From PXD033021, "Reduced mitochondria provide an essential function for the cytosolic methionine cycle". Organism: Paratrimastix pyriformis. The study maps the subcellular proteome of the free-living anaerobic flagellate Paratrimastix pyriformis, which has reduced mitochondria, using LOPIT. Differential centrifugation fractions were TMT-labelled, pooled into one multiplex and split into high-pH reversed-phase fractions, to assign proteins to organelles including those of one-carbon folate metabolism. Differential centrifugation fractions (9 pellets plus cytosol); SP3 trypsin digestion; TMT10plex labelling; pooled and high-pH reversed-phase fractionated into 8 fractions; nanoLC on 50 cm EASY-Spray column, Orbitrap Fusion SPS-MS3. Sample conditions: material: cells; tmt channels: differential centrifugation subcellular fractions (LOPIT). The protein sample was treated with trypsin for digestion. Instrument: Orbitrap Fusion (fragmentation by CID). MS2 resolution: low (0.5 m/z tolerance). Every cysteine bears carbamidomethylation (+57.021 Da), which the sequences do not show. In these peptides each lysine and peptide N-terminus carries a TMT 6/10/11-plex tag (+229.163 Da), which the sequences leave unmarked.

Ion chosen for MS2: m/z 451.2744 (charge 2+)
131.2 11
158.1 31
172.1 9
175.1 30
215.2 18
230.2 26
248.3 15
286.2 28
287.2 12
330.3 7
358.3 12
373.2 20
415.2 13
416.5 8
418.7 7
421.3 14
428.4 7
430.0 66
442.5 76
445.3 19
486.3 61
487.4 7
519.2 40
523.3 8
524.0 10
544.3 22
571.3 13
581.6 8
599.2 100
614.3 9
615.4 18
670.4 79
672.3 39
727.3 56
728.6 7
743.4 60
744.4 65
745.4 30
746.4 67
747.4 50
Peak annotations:
  175.1 y1
  544.3 y6
  615.4 y7
  287.2 b1
  358.3 b2
  415.2 b3
  486.3 b4
  599.2 b5
  670.4 b6
  727.3 b7
  286.2 y3-NH3
  330.3 a2
  442.5 prec-H2O++
Match: GAGAIAGR (confidence 99%)
PTMs: only the fixed ones
Chemical formula: C35[13C]4H69N12[15N]O11
Theoretical neutral mass: 900.5344 Da
Mass error: -0.2 ppm
Share of listed intensity explained: 44%
Organism: Paratrimastix pyriformis
Measured neutral mass: 900.534 Da
Order taken from the database: none